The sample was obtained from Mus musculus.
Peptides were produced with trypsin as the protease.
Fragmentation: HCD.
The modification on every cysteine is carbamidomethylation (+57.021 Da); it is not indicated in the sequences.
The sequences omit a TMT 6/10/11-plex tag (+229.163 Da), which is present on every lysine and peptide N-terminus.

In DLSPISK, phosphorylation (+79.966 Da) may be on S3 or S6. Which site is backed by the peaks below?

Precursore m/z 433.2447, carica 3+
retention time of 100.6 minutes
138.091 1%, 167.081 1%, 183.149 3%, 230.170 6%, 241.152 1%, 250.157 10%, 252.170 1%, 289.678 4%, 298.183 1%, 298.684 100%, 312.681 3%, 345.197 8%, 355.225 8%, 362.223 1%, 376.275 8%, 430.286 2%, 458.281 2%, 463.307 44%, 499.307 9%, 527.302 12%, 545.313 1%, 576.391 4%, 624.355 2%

Compatible with y2 at 463.307 and y3 at 576.391: S3. Not compatible: S6. The modification lies on S3, hence DLS(+79.97)PISK.

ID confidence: very strong, 99%
Fragment ions:
y2 463.307
b3-H3PO4 527.302
y1 376.275
b1 345.197
tag ion 230.170
y3 576.391
b4-H3PO4 624.355
b2 458.281
a2 430.286